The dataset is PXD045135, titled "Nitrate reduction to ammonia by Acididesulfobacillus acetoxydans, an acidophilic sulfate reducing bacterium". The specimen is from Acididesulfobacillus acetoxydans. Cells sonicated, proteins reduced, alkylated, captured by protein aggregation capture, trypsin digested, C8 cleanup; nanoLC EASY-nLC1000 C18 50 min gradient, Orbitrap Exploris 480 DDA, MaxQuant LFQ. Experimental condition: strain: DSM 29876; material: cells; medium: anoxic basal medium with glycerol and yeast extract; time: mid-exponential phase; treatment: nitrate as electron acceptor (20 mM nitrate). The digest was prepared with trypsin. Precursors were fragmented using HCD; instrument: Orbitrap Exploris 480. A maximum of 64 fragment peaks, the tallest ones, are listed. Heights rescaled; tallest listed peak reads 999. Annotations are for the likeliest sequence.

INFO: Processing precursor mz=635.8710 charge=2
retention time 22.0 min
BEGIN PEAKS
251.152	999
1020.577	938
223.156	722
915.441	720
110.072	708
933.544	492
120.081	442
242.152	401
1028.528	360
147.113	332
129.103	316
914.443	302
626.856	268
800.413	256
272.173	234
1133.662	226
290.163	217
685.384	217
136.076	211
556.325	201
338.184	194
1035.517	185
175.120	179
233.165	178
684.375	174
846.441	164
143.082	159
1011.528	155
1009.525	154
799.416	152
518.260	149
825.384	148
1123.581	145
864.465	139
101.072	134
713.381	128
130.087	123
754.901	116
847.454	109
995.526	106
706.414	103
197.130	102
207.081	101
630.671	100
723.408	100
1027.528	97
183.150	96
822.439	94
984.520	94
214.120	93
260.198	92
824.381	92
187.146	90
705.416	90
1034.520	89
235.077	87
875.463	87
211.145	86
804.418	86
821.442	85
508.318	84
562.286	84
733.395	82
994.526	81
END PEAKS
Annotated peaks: 101.072 Imm-Q, 110.072 Imm-H, 120.081 Imm-F, 129.103 y1-H2O, 130.087 y1-NH3, 147.113 y1, 183.150 internal-PL-CO, 211.145 internal-PL, 223.156 a2, 251.152 b2, 260.198 y2, 338.184 b3, 508.318 y4, 626.856 parent-H2O++, 723.408 y6, 864.465 b8, 933.544 y8, 1011.528 b9, 1020.577 y9, 1133.662 y10
Proposed peptide: HLSPLSQTFIK (prob. 90%)
Modifications: none; Chemical formula: C59H95N15O16; Theoretical neutral mass: 1269.7081 Da; Precursor mass error: +15.2 ppm; Matched intensity: 48%; Bond coverage: 8 of 10; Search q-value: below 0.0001; Source protein: HTH-type transcriptional activator CmpR (DEACI_0236, A0A8S0WQX9); Residues: 277-287; Taxon: Acididesulfobacillus acetoxydans; Measured neutral mass: 1269.727 Da; Order not fixed by the main ion series: P4-L5, S6-Q7
Further peaks fit a co-eluting peptide: AGLLDDQGNLPR [z=2] - 175.120 y1, 242.152 b3, 272.173 y2, 556.325 y5, 914.443 y8, 1027.528 y9